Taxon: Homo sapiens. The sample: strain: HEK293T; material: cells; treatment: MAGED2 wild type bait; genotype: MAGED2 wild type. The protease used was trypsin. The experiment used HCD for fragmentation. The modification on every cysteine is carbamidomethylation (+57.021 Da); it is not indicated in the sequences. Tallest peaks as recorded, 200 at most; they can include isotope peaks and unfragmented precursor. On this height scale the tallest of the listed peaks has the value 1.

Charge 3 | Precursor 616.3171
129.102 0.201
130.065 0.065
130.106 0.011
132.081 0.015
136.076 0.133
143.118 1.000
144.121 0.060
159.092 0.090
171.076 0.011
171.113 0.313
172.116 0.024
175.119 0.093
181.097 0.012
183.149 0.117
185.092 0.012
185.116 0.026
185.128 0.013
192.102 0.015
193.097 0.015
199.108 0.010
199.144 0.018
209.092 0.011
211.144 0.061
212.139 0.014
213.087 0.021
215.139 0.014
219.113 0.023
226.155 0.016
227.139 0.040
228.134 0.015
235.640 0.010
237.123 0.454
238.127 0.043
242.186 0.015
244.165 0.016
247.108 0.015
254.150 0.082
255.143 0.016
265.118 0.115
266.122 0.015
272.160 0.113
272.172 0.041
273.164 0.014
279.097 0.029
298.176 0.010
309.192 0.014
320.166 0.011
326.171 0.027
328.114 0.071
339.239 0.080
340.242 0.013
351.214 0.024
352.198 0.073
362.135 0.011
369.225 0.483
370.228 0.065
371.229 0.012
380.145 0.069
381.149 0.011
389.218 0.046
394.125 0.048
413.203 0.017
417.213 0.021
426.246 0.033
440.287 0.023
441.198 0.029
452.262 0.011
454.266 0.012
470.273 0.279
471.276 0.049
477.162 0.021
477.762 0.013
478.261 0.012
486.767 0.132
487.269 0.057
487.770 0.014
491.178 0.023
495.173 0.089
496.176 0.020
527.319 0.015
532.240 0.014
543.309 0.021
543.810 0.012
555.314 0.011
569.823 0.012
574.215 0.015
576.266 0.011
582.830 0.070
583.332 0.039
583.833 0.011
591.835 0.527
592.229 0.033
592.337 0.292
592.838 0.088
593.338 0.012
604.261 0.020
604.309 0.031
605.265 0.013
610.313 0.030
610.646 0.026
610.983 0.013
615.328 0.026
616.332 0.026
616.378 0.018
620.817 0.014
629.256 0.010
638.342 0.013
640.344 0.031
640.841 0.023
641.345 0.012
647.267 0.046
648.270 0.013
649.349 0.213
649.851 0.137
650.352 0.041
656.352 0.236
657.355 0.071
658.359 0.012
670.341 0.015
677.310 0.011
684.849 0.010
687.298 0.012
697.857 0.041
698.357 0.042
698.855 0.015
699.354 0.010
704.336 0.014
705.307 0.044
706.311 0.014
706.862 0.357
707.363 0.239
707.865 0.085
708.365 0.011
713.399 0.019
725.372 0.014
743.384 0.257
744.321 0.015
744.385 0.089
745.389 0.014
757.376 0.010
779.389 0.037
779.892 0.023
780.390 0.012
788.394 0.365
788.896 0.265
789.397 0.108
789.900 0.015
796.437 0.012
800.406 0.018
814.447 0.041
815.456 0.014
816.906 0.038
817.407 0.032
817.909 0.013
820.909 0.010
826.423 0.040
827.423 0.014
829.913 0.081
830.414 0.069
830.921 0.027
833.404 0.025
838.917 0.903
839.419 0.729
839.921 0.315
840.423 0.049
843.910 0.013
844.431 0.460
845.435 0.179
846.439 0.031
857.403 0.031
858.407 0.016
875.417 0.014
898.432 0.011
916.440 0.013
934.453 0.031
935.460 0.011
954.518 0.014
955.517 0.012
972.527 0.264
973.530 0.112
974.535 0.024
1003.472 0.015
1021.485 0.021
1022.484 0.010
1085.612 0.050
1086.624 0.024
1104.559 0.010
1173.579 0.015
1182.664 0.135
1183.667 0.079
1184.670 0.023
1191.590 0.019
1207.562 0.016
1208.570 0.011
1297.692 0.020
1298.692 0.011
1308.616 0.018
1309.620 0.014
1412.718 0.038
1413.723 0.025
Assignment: GITYDDPIKTSWTPPR
Probability correct: 0.99
Mods: none | Precursor error: +1.8 ppm | Share of listed intensity explained: 90% | Bonds covered: 14 of 15 | Source protein: Probable ATP-dependent RNA helicase DDX41 (DDX41, Q9UJV9) | Organism: Homo sapiens | Precursor neutral mass: 1845.929 Da | Stretches of unproven order: G1-I2
Ion assignments:
imm. Y	136.076
a2	143.118
a2 isotope	144.121
imm. W	159.092
b2	171.113
b2 isotope	172.116
y1	175.119
int(TP-H2O)	181.097
int(PI-CO)	183.149
int(DP-CO)	185.092
y3++	185.116
int(TP)	199.108
int(PI)	211.144
int(DP)	213.087
int(IT)	215.139
y4++	235.640
int(TY-CO)	237.123
int(TY-CO) isotope	238.127
int(IK)	242.186
a3	244.165
int(TY-H2O)	247.108
b3-H2O	254.150
y2-NH3	255.143
int(TY)	265.118
int(TY) isotope	266.122
b3	272.160
y2	272.172
b3 isotope	273.164
int(YD)	279.097
y5-NH3++	320.166
int(DPI)	326.171
int(DDP)	328.114
int(PIK)	339.239
int(PIK) isotope	340.242
y3-H2O	351.214
y3-NH3	352.198
int(TYD-H2O)	362.135
y3	369.225
y3 isotope	370.228
y3 2nd isotope	371.229
int(TYD)	380.145
int(TYD) isotope	381.149
int(YDD)	394.125
b4-H2O	417.213
int(PIKT)	440.287
int(DDPI)	441.198
y4-H2O	452.262
int(DPIK)	454.266
y4	470.273
y4 isotope	471.276
y8-H2O++	477.762
y8-H2O++ isotope	478.261
y8++	486.767
y8++ isotope	487.269
y8++ 2nd isotope	487.770
int(YDDP)	491.178
int(TYDD)	495.173
int(TYDD) isotope	496.176
int(PIKTS)	527.319
b5-H2O	532.240
y9++	543.309
y9++ isotope	543.810
y10-H2O++	582.830
y10-H2O++ isotope	583.332
y10-H2O++ 2nd isotope	583.833
y10++	591.835
y10++ isotope	592.337
y10++ 2nd isotope	592.838
y10++ 3rd isotope	593.338
p-H2O+++	610.313
p-H2O+++ isotope	610.646
p-H2O+++ 2nd isotope	610.983
y5-H2O	638.342
y11-H2O++	640.344
y11-H2O++ isotope	640.841
y11-H2O++ 2nd isotope	641.345
b6-H2O	647.267
b6-H2O isotope	648.270
y11++	649.349
y11++ isotope	649.851
y11++ 2nd isotope	650.352
y5	656.352
y5 isotope	657.355
y5 2nd isotope	658.359
y12-H2O++	697.857
y12-H2O++ isotope	698.357
y12-H2O++ 2nd isotope	698.855
y12-H2O++ 3rd isotope	699.354
y12++	706.862
y12++ isotope	707.363
y12++ 2nd isotope	707.865
y12++ 3rd isotope	708.365
int(PIKTSW)	713.399
y6-H2O	725.372
y6	743.384
b7-H2O	744.321
y6 isotope	744.385
y6 2nd isotope	745.389
b14-H2O++	779.389
b14-H2O++ isotope	779.892
b14-H2O++ 2nd isotope	780.390
b14++	788.394
b14++ isotope	788.896
b14++ 2nd isotope	789.397
b14++ 3rd isotope	789.900
y7-H2O	826.423
y7-H2O isotope	827.423
y14-H2O++	829.913
y14-H2O++ isotope	830.414
y14-H2O++ 2nd isotope	830.921
y14++	838.917
y14++ isotope	839.419
y14++ 2nd isotope	839.921
y14++ 3rd isotope	840.423
y7	844.431
y7 isotope	845.435
y7 2nd isotope	846.439
b8-H2O	857.403
b8-H2O isotope	858.407
b8	875.417
y8-H2O	954.518
y8-H2O isotope	955.517
y8	972.527
y8 isotope	973.530
y8 2nd isotope	974.535
y9	1085.612
y9 isotope	1086.624
b10	1104.559
b11-H2O	1173.579
y10	1182.664
y10 isotope	1183.667
y10 2nd isotope	1184.670
b11	1191.590
y11	1297.692
y11 isotope	1298.692
y12	1412.718
y12 isotope	1413.723